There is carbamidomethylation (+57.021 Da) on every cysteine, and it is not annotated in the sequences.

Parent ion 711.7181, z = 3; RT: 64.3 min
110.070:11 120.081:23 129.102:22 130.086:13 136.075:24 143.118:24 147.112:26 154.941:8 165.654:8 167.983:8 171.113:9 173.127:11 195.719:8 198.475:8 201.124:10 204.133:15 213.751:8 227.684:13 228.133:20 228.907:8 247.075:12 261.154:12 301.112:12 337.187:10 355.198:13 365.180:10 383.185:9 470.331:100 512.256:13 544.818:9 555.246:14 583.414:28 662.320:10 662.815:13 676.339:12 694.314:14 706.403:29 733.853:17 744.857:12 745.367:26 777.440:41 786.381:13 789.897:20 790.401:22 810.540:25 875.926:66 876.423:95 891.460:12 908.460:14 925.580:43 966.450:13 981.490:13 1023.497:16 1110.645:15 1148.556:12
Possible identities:
1. LK(+43.01)HGAGVAMDGQDVQLPLLK (confidence 35%)
Assignments: 470.331 y4; 925.580 y8; 777.440 b8; 706.403 b7; 583.414 y5; 147.112 y1; 810.540 y7; 129.102 y1-H2O; 228.133 internal-AGV; 1023.497 b10; 1110.645 y10; 908.460 b9; 512.256 b10^2+; 130.086 y1-NH3; 891.460 b9-NH3; 301.112 internal-DGQ; 110.070 immonium H; 662.320 b13^2+

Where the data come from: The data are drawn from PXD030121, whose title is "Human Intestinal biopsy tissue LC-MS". The origin of the sample is Homo sapiens. The sample: material: colon biopsy tissue; clinical group: severe ulcerative colitis; treatment: none (no infliximab history). The digesting enzyme was trypsin. Measured on Orbitrap Exploris 480 (HCD).